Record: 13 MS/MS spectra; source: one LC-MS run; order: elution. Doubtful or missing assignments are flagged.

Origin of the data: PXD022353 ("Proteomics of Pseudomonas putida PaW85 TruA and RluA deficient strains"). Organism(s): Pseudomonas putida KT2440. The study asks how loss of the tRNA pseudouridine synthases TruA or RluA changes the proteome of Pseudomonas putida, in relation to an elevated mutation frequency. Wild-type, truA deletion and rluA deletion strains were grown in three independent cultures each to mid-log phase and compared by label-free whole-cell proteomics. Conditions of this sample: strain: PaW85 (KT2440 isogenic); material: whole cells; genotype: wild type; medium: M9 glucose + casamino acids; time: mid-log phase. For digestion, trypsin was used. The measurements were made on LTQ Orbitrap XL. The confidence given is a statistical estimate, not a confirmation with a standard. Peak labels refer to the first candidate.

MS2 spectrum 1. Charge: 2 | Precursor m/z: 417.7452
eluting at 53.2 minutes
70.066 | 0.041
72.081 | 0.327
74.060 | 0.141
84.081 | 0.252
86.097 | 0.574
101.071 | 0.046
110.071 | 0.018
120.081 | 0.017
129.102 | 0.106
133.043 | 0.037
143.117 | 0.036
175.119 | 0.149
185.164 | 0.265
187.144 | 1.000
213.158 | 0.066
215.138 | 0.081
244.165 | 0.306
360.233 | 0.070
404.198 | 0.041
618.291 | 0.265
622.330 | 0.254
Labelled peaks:
  175.119 y1
  622.330 y5
  213.158 b2
  360.233 b3
  185.164 a2
  72.081 immonium V
  84.081 immonium K-NH3
  86.097 immonium L/I
  120.081 immonium F
Top hit: VLFDGKR
P(correct): 0.80

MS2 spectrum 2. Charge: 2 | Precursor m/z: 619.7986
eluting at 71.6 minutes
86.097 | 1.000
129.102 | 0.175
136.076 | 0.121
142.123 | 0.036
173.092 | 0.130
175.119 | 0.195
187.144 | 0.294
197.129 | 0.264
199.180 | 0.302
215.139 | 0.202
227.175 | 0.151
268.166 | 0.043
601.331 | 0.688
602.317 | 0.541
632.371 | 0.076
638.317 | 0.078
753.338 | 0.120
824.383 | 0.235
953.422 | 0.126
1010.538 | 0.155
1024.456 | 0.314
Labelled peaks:
  638.317 y5
  753.338 y6
  824.383 y7
  953.422 y8
  1024.456 y9
  215.139 b2
  129.102 y1-H2O
  197.129 b2-H2O
  268.166 b3-H2O
  187.144 a2
  173.092 internal TA
  86.097 immonium L/I
Top hit: LTAEADTENFK
P(correct): 0.99
Mods: none
Source protein: Carboxy-terminal-processing protease (ctpA, Q88CX2)
Protein positions: 377-387
Order taken from the database: L1-T2, T7-K11

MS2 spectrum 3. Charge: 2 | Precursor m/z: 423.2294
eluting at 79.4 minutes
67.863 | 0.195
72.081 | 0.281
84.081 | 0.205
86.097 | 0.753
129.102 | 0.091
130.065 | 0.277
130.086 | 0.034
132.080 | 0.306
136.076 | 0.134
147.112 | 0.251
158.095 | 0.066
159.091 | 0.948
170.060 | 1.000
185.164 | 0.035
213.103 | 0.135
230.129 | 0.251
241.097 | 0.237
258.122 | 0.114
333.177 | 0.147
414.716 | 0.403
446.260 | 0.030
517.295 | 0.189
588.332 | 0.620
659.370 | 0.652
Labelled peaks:
  147.112 y1
  333.177 y3
  446.260 y4
  517.295 y5
  588.332 y6
  659.370 y7
  258.122 b2
  129.102 y1-H2O
  130.086 y1-NH3
  230.129 a2
  414.716 parent-NH3(2+)
  84.081 immonium K-NH3
  86.097 immonium L/I
  159.091 immonium W
Top hit: WAAALGEK
P(correct): 0.99
Mods: none
Order taken from the database: G6-E7

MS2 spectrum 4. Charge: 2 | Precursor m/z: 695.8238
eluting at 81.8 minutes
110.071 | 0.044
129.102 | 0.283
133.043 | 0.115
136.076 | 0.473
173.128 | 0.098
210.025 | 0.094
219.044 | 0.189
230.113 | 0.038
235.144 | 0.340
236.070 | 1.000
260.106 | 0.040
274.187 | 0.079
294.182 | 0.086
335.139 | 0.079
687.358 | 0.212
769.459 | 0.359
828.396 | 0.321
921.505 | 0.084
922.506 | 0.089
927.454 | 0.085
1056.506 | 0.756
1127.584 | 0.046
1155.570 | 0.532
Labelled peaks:
  236.070 y2
  335.139 y3
  828.396 b8
  1056.506 b10
  1155.570 b11
  1127.584 a11
  260.106 internal VC(cam)
  133.043 immonium C(cam)
Top hit: RQGNGLSDVEVC(cam)G
P(correct): 0.90
Mods: carbamidomethylation on C12
Source protein: Nuclease SbcCD subunit C (sbcC, Q88LB1)
Protein positions: 1202-1214
Order taken from the database: R1-D8, V9-E10, C12-G13

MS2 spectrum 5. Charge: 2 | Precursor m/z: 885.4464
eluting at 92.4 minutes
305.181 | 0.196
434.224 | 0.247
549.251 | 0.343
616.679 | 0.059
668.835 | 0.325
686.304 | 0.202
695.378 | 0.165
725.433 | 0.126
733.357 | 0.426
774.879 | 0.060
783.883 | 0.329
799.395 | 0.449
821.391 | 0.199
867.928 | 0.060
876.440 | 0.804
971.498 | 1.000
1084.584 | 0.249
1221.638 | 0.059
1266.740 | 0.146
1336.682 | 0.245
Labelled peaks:
  305.181 y3
  434.224 y4
  549.251 y5
  686.304 y6
  799.395 y7
  725.433 b7
  971.498 b9
  1084.584 b10
  1221.638 b11
  1336.682 b12
  668.835 b12(2+)
  733.357 b13(2+)
  783.883 b14(2+)
  774.879 b14-H2O(2+)
  876.440 parent-H2O(2+)
Top hit: LRGEVAVMDIHDETGK
P(correct): 0.90
Mods: none
Source protein: DNA-directed RNA polymerase subunit beta (rpoB, Q88QP2)
Protein positions: 250-265
Order taken from the database: L1-V7, M8-D9, G15-K16

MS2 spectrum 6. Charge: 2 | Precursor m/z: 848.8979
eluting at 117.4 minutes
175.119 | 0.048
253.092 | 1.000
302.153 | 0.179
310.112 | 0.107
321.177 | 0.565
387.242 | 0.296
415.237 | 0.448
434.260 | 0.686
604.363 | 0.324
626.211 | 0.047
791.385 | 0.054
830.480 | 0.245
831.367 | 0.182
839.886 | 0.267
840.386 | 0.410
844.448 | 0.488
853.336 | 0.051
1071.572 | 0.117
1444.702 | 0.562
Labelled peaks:
  175.119 y1
  844.448 y8
  1071.572 y10
  1444.702 y14
  791.385 y15(2+)
  253.092 b2
  310.112 b3
  626.211 b6
  853.336 b8
  839.886 parent-H2O(2+)
  840.386 parent-NH3(2+)
Top hit: DHGNSDQVGGLEEALR
P(correct): 0.90
Mods: none
Source protein: DUF1090 domain-containing protein (PP_4969, Q88D58)
Protein positions: 48-63
Order taken from the database: N4-D6, Q7-V8, G9-L15

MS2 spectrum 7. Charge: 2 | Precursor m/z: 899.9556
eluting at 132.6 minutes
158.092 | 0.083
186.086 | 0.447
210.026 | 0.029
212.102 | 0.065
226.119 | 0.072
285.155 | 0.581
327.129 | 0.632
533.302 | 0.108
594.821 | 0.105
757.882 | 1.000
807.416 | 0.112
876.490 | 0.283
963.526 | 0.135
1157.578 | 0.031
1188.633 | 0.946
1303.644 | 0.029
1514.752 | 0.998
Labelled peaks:
  533.302 y5
  876.490 y8
  963.526 y9
  1188.633 y11
  594.821 y11(2+)
  1514.752 y14
  757.882 y14(2+)
  807.416 y15(2+)
  186.086 b2
  285.155 b3
  158.092 a2
  212.102 internal PN
  226.119 internal PQ
  327.129 internal PND
Top hit: NAVPNDPQSPFVTSGLR
P(correct): 0.90
Mods: none
Source protein: Serine hydroxymethyltransferase 1 (glyA1, Q88R12)
Protein positions: 347-363
Order taken from the database: N1-A2, P4-D6, P7-Q8, P10-V12, T13-R17

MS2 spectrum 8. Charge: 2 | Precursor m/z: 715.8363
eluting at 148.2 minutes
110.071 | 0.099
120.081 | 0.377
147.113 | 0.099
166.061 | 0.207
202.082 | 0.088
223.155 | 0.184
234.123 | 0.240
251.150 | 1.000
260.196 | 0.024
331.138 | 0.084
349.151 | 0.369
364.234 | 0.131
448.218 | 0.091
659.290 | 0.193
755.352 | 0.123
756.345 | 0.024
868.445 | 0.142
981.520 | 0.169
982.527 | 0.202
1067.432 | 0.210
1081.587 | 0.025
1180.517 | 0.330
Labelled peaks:
  147.113 y1
  260.196 y2
  1067.432 y9
  1180.517 y10
  659.290 y11(2+)
  251.150 b2
  364.234 b3
  223.155 a2
  110.071 immonium H
Top hit: LHIDADMMDEIK
P(correct): 0.90
Mods: none
Source protein: Signal recognition particle protein (ffh, Q88MV7)
Protein positions: 195-206
Order taken from the database: D4-E10
Likely also present: NSFVIITEYNTK, charge 2, m/z 714.87; its peaks: b2 202.082, b3 349.151, b4 448.218, y6 755.352, y8 981.520

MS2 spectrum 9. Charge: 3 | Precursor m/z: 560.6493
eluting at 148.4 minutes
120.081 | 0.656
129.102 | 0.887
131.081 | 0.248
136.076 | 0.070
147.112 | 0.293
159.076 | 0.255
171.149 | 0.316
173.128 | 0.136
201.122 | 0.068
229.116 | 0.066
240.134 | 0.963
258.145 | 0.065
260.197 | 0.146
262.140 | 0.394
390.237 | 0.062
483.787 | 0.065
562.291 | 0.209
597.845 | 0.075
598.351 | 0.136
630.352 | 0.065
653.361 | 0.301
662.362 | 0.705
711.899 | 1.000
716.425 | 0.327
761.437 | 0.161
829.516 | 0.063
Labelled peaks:
  147.112 y1
  262.140 y2
  390.237 y3
  716.425 y7
  829.516 y8
  483.787 y9(2+)
  597.845 y11(2+)
  662.362 y12(2+)
  711.899 y13(2+)
  761.437 y14(2+)
  159.076 b2
  258.145 b3
  129.102 y1-H2O
  653.361 y12-H2O(2+)
  240.134 b3-H2O
  131.081 a2
  173.128 internal TV-CO
  201.122 internal TV
  229.116 internal VE
Top hit: GTVVELDHLAAAIKDK
P(correct): 0.99
Mods: none
Source protein: D-3-phosphoglycerate dehydrogenase (serA, Q88CM5)
Protein positions: 241-256
Order taken from the database: G1-T2, L6-D7, A10-I13

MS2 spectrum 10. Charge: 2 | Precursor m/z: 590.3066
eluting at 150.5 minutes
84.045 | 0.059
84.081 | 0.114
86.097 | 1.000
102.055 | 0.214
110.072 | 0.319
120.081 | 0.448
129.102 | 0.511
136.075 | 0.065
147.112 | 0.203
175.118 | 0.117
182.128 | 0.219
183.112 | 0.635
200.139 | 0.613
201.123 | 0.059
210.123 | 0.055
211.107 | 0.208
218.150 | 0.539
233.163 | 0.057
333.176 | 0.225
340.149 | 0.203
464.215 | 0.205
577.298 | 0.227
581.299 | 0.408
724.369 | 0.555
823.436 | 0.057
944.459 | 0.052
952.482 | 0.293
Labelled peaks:
  147.112 y1
  218.150 y2
  333.176 y3
  464.215 y4
  577.298 y5
  724.369 y6
  823.436 y7
  952.482 y8
  129.102 y1-H2O
  201.123 y2-NH3
  210.123 b2-H2O
  211.107 b2-NH3
  340.149 b3-NH3
  944.459 b8-H2O
  200.139 a2
  581.299 parent-H2O(2+)
  84.045 immonium E-H2O
  84.081 immonium K-NH3
  86.097 immonium L/I
  102.055 immonium E
  120.081 immonium F
Top hit: QVEVFLMDAK
P(correct): 0.99
Mods: none
Source protein: Mechanosensitive channel protein, intermediate (Smaller, MscS-like) conductance, K+ efflux (kefA, Q88CW3)
Protein positions: 1073-1082
Order taken from the database: Q1-V2

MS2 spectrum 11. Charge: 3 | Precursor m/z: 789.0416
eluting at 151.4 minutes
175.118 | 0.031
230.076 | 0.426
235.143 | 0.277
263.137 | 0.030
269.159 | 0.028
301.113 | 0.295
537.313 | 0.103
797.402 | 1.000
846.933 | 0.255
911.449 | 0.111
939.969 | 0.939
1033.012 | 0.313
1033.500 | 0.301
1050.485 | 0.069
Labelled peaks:
  175.118 y1
  797.402 y16(2+)
  846.933 y17(2+)
  911.449 y18(2+)
  939.969 y19(2+)
  1033.012 y20(2+)
  230.076 b2
  301.113 b3
  1050.485 y10-NH3
Top hit: DNAWGEVPAGSLTAASSDASFRR
P(correct): 0.90
Mods: none
Source protein: N-acetylmuramate/N-acetylglucosamine kinase (amgK, Q88QT3)
Protein positions: 25-47
Order taken from the database: D1-N2, P8-R22

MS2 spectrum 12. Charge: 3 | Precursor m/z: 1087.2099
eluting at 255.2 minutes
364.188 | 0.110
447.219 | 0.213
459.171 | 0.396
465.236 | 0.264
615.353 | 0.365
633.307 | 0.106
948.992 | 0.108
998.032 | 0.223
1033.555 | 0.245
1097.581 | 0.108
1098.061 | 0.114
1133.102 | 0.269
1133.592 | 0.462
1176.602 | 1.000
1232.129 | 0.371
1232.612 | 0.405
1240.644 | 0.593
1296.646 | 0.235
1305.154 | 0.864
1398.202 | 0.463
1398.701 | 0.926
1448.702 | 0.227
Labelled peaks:
  615.353 y7
  998.032 y19(2+)
  1033.555 y20(2+)
  1097.581 y21(2+)
  1133.102 y22(2+)
  1176.602 y23(2+)
  1240.644 y24(2+)
  1305.154 y25(2+)
  1398.202 y26(2+)
  364.188 b3
  465.236 b4
  1232.129 y24-NH3(2+)
  1296.646 y25-NH3(2+)
  447.219 b4-H2O
  633.307 b5-H2O
  1398.701 b25-NH3(2+)
Top hit: SIYTWEQSAQAVLASANWLKHEMPAAAASK
P(correct): 0.90
Mods: none
Source protein: Mannosyltransferase (PP_1780, Q88LZ6)
Protein positions: 790-819
Order taken from the database: S1-Y3, V12-M23, P24-K30

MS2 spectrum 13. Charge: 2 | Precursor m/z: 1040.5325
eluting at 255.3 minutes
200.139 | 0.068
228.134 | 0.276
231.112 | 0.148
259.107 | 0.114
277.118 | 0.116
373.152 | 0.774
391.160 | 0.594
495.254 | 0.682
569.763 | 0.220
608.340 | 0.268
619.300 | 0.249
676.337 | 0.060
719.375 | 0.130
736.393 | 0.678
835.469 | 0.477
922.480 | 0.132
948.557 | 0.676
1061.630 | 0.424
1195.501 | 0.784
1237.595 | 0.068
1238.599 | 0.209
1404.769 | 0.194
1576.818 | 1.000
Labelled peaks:
  495.254 y5
  608.340 y6
  736.393 y7
  835.469 y8
  948.557 y9
  1061.630 y10
  1404.769 y13
  1576.818 y15
  277.118 b2
  391.160 b3
  719.375 y7-NH3
  259.107 b2-H2O
  373.152 b3-H2O
  200.139 internal NL-CO
  228.134 internal NL
Top hit: EFNLGDDDLLLVQIGSGFK
P(correct): 0.99
Mods: none
Source protein: Lipopolysaccharide glucosyltransferase I (waaG, Q88QZ1)
Protein positions: 189-207
Order taken from the database: E1-F2, G5-D6, D7-L9, G15-K19